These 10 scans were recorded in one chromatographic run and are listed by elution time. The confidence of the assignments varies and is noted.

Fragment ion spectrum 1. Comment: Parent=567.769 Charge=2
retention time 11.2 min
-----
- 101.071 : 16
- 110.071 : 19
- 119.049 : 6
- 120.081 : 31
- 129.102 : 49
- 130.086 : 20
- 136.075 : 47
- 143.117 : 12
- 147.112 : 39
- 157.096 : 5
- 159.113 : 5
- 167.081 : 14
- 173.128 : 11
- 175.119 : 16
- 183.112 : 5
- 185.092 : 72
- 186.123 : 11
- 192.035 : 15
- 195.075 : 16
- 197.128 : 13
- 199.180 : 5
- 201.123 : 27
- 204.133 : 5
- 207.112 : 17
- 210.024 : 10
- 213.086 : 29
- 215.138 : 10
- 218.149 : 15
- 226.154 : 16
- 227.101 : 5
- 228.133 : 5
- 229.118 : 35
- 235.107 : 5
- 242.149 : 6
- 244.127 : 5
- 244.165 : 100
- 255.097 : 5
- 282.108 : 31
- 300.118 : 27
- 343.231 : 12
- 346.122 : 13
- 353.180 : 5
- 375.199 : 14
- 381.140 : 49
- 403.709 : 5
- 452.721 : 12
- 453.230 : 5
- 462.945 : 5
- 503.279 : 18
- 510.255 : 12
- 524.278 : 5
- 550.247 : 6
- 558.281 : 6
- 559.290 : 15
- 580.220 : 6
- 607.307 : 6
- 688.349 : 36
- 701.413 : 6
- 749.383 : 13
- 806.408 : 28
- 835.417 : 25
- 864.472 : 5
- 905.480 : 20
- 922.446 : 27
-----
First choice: DPSFSQ(deam)EVPK
Est. probability: 95%
Share of listed intensity explained: 59%; Order not shown by the fragments: S5-E7
Labelled peaks: 120.081 = immonium F, 129.102 = y_1-H2O, 130.086 = y_1-NH3, 147.112 = y_1, 185.092 = a_2, 195.075 = b_2-H2O, 197.128 = int(VP), 201.123 = int(EV-CO), 207.112 = int(SF-CO), 213.086 = b_2, 226.154 = y_2-H2O, 229.118 = int(EV), 235.107 = int(SF), 244.165 = y_2, 282.108 = b_3-H2O, 300.118 = b_3, 343.231 = y_3, 346.122 = int(SQ(deam)E), 452.721 = y_8-H2O²⁺, 510.255 = y_9²⁺, 688.349 = y_6, 835.417 = y_7, 922.446 = y_8

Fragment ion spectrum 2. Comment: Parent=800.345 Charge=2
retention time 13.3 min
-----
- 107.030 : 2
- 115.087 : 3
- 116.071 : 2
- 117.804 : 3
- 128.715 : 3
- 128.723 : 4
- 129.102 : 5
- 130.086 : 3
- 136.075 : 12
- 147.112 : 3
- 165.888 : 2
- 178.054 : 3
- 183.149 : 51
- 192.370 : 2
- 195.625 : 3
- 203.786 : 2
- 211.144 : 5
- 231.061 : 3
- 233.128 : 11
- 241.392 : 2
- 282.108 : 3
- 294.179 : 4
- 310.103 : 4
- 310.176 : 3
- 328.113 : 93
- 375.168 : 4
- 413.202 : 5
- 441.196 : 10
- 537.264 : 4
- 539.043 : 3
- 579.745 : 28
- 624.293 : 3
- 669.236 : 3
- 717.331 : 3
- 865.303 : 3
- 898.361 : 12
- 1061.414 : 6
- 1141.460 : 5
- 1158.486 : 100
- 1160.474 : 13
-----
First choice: DDPIPYNC(cam)SNEFK selected as M+1
Est. probability: 99%
Share of listed intensity explained: 82%; Order not shown by the fragments: P5-Y6, N7-C8, N10-E11
Labelled peaks: 129.102 = y_1-H2O, 130.086 = y_1-NH3, 136.075 = immonium Y, 147.112 = y_1, 183.149 = int(PI-CO), 211.144 = int(PI), 231.061 = b_2, 294.179 = y_2, 310.103 = b_3-H2O, 328.113 = b_3, 375.168 = int(PYN), 413.202 = a_4, 441.196 = b_4, 537.264 = y_4, 579.745 = y_9²⁺, 624.293 = y_5, 898.361 = y_7, 1141.460 = y_9-NH3, 1158.486 = y_9

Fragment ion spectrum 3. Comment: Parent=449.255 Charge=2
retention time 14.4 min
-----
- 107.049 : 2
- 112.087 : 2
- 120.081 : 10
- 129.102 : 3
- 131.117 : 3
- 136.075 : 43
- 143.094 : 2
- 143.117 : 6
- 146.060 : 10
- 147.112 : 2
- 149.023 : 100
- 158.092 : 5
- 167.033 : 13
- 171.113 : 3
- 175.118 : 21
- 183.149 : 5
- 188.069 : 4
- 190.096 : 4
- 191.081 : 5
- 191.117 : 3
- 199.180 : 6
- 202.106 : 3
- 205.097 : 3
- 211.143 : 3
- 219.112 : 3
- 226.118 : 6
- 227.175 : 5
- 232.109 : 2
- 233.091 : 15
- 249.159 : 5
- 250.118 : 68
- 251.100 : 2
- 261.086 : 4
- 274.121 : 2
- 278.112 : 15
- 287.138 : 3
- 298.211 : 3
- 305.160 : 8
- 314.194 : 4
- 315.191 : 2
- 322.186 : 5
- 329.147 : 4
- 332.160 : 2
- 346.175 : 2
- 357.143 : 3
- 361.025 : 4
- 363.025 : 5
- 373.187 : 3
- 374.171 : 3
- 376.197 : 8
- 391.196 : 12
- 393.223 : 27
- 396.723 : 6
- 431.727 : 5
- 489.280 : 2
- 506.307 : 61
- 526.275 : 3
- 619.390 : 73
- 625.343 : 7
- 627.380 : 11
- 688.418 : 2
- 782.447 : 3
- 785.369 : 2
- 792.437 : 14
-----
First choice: NYLIAFR selected as M+1
Est. probability: 99%
Share of listed intensity explained: 58%; Order not shown by the fragments: none
Labelled peaks: 112.087 = immonium R-NH3, 120.081 = immonium F, 136.075 = immonium Y, 158.092 = y_1-NH3, 175.118 = y_1, 191.117 = int(AF-CO), 199.180 = int(LI-CO), 219.112 = int(AF), 227.175 = int(LI), 250.118 = a_2, 261.086 = b_2-NH3, 278.112 = b_2, 298.211 = int(LIA), 305.160 = y_2-NH3, 322.186 = y_2, 373.187 = b_3-H2O, 374.171 = b_3-NH3, 376.197 = y_3-NH3, 391.196 = b_3, 393.223 = y_3, 489.280 = y_4-NH3, 506.307 = y_4, 619.390 = y_5, 782.447 = y_6

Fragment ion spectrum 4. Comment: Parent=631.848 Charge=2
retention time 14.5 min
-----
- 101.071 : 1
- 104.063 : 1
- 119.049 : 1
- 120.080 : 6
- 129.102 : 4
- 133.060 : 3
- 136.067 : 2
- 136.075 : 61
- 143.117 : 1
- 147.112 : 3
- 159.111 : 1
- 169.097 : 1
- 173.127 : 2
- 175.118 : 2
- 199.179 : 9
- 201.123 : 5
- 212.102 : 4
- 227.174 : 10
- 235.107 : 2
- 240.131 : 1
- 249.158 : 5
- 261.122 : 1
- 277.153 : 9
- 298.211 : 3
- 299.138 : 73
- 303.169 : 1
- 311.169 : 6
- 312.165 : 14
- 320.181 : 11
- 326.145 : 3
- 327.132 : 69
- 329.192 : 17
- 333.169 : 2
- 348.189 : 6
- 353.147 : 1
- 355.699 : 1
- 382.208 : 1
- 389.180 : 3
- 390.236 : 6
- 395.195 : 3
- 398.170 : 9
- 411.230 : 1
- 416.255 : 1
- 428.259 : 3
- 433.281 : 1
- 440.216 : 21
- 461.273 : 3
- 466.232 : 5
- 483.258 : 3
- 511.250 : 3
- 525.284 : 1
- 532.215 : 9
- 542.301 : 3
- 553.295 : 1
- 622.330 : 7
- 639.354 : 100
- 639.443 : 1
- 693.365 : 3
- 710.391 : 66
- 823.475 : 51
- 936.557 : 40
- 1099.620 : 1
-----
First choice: none found

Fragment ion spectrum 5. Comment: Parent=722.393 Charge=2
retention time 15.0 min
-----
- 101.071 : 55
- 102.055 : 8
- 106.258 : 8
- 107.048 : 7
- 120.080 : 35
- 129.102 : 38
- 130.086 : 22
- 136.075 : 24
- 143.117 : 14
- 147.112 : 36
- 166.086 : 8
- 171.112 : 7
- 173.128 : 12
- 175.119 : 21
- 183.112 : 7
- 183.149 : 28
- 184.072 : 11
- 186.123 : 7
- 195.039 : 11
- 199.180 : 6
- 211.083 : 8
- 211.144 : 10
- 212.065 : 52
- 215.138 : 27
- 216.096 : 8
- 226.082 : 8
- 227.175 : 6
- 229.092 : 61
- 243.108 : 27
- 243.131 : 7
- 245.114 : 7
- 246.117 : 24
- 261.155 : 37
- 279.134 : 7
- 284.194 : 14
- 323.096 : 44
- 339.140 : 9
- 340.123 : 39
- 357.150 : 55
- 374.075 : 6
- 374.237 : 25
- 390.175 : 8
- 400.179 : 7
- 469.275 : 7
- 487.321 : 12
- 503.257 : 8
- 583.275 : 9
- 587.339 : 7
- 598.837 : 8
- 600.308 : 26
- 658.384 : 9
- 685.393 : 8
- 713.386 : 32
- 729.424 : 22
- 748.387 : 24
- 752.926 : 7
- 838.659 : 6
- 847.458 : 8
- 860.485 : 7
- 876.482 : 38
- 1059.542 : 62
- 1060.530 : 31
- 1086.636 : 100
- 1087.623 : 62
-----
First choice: NNQPIFNQILNK selected as M+1
Est. probability: 99%
Share of listed intensity explained: 57%; Order not shown by the fragments: P4-I5, N7-Q8
Labelled peaks: 101.071 = immonium Q, 120.080 = immonium F, 129.102 = y_1-H2O, 130.086 = y_1-NH3, 147.112 = y_1, 183.149 = int(PI-CO), 199.180 = int(IL-CO), 211.083 = b_2-H2O, 211.144 = int(PI), 212.065 = b_2-NH3, 227.175 = int(IL), 229.092 = b_2, 243.108 = int(NQ), 261.155 = y_2, 339.140 = b_3-H2O, 340.123 = b_3-NH3, 357.150 = b_3, 374.237 = y_3, 390.175 = int(FNQ), 469.275 = int(NQIL), 487.321 = y_4, 503.257 = int(IFNQ), 600.308 = int(PIFNQ), 729.424 = y_6, 876.482 = y_7, 1086.636 = y_9

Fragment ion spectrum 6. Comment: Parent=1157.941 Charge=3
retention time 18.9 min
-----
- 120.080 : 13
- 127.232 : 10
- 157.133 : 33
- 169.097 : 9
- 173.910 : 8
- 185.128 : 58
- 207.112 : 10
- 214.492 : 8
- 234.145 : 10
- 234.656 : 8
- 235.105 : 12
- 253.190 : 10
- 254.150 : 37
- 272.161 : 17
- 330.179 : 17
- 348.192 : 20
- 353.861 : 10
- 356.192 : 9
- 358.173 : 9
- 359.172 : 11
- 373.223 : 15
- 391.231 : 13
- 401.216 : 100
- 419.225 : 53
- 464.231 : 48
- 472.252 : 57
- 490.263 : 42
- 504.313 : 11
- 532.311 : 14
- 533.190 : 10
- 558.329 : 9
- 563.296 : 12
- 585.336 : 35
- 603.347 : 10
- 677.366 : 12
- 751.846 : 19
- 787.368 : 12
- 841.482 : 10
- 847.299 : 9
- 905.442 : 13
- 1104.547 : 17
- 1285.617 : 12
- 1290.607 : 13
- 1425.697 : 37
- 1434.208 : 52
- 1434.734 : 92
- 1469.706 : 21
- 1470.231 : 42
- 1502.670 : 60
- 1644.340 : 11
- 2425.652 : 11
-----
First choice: ALSFIAPSLVNTTKPALATAPDADAQNDLVTESK selected as M+2
Est. probability: 65%
Other possibilities: ALSFIAPSLVN(deam)TTKPALATAPDADAQNDLVTESK selected as M+1 [25%]
Labelled peaks, assuming the first: 120.080 = immonium F, 157.133 = a_2, 169.097 = int(AP), 185.128 = b_2, 207.112 = int(SF-CO), 234.145 = y_2, 235.105 = int(SF), 254.150 = b_3-H2O, 272.161 = b_3, 330.179 = y_6-NH3²⁺, 348.192 = int(LSF), 391.231 = a_4, 401.216 = b_4-H2O, 419.225 = b_4, 464.231 = y_4, 504.313 = a_5, 532.311 = b_5, 563.296 = y_5, 585.336 = b_6-H2O, 603.347 = b_6, 751.846 = y_14²⁺, 787.368 = y_15²⁺, 905.442 = y_8, 1104.547 = y_10, 1285.617 = y_25²⁺, 1290.607 = y_12, 1425.697 = y_28-NH3²⁺, 1434.208 = y_28²⁺, 1502.670 = y_14

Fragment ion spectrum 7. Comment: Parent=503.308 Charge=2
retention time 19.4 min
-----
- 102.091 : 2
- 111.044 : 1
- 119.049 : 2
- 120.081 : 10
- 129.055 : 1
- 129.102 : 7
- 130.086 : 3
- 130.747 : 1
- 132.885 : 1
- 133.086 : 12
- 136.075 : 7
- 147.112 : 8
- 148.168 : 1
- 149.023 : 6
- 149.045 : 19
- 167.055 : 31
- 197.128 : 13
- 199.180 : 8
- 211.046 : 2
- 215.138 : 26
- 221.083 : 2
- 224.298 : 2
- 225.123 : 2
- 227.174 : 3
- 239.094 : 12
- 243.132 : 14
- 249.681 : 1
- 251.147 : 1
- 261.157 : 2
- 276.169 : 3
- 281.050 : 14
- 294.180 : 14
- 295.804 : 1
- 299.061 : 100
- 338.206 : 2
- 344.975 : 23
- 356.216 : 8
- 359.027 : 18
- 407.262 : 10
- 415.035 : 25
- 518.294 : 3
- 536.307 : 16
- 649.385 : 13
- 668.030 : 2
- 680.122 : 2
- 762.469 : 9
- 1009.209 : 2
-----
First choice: ELLIEIFK selected as M+1
Est. probability: 99%
Share of listed intensity explained: 32%; Order not shown by the fragments: E1-L2
Labelled peaks: 120.081 = immonium F, 129.102 = y_1-H2O, 130.086 = y_1-NH3, 147.112 = y_1, 215.138 = a_2, 225.123 = b_2-H2O, 243.132 = b_2, 276.169 = y_2-H2O, 294.180 = y_2, 338.206 = b_3-H2O, 356.216 = b_3, 407.262 = y_3, 518.294 = y_4-H2O, 536.307 = y_4, 649.385 = y_5, 762.469 = y_6

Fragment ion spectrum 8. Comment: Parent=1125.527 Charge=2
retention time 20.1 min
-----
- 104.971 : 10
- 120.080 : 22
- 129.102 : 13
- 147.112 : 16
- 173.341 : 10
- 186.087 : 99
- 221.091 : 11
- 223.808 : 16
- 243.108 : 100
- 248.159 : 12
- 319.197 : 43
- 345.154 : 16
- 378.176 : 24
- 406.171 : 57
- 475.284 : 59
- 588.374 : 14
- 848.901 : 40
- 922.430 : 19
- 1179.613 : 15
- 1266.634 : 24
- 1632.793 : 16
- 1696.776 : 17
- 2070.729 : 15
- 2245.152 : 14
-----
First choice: NAGYFPDM(ox)ASFSDEIIGVATK selected as M+1
Est. probability: 99%
Share of listed intensity explained: 88%; Order not shown by the fragments: N1-A2, P6-A9, F11-I15, G17-V18
Labelled peaks: 120.080 = immonium F, 129.102 = y_1-H2O, 147.112 = y_1, 186.087 = b_2, 221.091 = int(GY), 243.108 = b_3, 248.159 = y_2, 319.197 = y_3, 378.176 = a_4, 406.171 = b_4, 475.284 = y_5, 588.374 = y_6, 848.901 = y_16²⁺, 922.430 = y_17²⁺, 1179.613 = y_11, 1266.634 = y_12, 1632.793 = y_16-CH4SO, 1696.776 = y_16

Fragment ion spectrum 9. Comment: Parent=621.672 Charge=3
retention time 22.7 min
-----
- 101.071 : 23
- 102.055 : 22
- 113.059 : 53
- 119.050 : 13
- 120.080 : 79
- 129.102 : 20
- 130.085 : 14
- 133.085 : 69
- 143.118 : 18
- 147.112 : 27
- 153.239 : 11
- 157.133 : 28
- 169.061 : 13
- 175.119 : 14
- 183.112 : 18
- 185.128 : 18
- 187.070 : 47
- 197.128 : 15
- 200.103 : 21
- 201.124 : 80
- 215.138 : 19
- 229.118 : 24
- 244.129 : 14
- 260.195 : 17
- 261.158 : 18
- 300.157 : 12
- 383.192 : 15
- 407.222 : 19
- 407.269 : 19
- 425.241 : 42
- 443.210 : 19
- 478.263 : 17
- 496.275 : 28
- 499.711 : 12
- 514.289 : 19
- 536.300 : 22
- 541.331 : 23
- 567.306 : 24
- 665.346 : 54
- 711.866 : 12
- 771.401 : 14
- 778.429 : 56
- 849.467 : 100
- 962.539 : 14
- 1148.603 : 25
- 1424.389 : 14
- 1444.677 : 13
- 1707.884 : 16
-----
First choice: EVITAAQGEIALEEFLK selected as M+2
Est. probability: 99%
Share of listed intensity explained: 72%; Order not shown by the fragments: E1-V2, I3-A5, A6-Q7, G8-E9
Labelled peaks: 101.071 = immonium Q, 102.055 = a_1, 120.080 = immonium F, 129.102 = y_1-H2O, 130.085 = y_1-NH3, 147.112 = y_1, 157.133 = int(IA-CO), 169.061 = int(GE-H2O), 185.128 = int(IA), 187.070 = int(GE), 197.128 = int(IT-H2O), 200.103 = int(AQ), 201.124 = a_2, 215.138 = int(IT), 229.118 = b_2, 244.129 = int(TAA), 260.195 = y_2, 261.158 = int(FL), 407.269 = y_3, 425.241 = y_7²⁺, 443.210 = int(ALEE), 496.275 = b_5-H2O, 514.289 = b_5, 536.300 = y_4, 567.306 = b_6-H2O, 665.346 = y_5, 778.429 = y_6, 849.467 = y_7, 962.539 = y_8, 1148.603 = y_10

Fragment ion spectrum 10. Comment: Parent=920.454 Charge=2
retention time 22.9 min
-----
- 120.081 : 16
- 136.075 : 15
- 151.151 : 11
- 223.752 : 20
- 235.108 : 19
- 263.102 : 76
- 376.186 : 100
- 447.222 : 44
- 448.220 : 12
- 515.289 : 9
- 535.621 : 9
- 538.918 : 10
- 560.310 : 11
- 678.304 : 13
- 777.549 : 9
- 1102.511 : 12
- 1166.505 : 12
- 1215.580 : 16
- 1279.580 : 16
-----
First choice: DFLALLNNLM(ox)SNSNEK selected as M+1
Est. probability: 90%
Share of listed intensity explained: 74%; Order not shown by the fragments: D1-F2, N7-M10, S11-K16
Labelled peaks: 120.081 = immonium F, 235.108 = a_2, 263.102 = b_2, 376.186 = b_3, 447.222 = b_4, 560.310 = b_5, 678.304 = y_6, 1102.511 = y_10-CH4SO, 1166.505 = y_10, 1279.580 = y_11

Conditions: The study's record names Dictyostelium discoideum and Salmonella enterica subsp. enterica serovar Typhimurium str. 14028S. Sample details: fraction: gel slice 2. The sample was digested using trypsin. The peptide ions were fragmented by HCD; the mass spectrometer was Q Exactive.